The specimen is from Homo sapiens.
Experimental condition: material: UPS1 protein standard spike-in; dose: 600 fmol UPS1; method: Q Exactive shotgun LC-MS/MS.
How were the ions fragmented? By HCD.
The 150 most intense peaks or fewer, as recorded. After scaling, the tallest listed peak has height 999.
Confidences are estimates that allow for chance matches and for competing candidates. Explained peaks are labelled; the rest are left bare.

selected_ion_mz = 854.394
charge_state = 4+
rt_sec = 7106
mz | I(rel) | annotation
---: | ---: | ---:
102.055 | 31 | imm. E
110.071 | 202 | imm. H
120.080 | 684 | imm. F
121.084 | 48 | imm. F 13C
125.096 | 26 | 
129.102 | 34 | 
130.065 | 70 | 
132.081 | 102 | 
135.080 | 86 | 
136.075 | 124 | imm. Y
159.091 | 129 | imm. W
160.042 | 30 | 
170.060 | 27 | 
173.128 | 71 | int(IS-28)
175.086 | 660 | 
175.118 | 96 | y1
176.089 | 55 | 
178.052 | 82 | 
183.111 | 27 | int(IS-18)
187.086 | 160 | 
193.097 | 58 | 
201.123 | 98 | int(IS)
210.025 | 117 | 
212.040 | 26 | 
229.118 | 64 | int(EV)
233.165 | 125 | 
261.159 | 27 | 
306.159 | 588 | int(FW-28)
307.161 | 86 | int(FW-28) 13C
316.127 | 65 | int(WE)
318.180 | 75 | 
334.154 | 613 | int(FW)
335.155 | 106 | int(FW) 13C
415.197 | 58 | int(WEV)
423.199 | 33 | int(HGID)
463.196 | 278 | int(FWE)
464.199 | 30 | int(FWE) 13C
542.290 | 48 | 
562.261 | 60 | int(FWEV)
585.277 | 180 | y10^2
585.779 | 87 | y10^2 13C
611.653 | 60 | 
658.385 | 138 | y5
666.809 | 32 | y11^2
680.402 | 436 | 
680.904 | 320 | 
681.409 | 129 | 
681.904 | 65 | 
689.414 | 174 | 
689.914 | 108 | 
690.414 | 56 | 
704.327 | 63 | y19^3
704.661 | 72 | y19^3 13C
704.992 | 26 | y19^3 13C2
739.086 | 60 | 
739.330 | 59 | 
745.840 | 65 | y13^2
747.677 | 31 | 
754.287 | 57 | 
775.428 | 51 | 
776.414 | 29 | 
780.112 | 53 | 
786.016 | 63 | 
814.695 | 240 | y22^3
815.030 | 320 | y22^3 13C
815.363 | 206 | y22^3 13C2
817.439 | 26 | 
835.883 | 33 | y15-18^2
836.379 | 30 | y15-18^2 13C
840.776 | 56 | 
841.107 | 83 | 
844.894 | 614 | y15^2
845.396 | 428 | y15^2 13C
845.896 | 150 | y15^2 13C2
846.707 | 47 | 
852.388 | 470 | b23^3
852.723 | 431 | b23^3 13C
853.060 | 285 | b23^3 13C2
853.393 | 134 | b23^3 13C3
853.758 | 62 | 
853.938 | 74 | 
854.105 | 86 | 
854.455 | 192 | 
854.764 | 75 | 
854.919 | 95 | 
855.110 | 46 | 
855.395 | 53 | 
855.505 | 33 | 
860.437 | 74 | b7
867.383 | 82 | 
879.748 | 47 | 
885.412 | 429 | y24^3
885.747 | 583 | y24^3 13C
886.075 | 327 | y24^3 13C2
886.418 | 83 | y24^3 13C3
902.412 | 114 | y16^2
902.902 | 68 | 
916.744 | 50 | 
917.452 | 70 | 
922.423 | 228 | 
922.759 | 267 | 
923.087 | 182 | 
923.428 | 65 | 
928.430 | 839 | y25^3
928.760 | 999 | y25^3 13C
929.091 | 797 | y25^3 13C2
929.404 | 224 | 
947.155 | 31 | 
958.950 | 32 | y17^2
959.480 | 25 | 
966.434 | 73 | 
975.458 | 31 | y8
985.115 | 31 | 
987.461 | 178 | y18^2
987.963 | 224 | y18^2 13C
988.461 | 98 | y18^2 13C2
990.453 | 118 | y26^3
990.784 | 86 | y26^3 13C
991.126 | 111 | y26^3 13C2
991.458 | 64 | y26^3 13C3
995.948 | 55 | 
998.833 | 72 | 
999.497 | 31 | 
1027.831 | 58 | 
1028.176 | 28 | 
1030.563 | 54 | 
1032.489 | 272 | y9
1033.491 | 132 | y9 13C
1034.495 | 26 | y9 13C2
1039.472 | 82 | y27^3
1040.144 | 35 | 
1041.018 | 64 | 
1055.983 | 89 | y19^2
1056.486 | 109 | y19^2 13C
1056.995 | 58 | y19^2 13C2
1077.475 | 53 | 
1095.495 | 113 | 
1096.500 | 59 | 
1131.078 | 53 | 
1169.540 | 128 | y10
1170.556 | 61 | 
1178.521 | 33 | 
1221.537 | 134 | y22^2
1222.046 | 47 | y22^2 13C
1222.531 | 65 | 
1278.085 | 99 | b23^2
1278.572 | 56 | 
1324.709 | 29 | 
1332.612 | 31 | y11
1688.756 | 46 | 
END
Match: [Acetyl]-GAKFWEVISDEHGIDPTGTYHGDSDLQLER - moderate, 75%; else GAK[Acetyl]FWEVISDEHGIDPTGTYHGDSDLQLER - very low, 15%
The site of the modification is ambiguous.
Precursor neutral mass: 3413.547 Da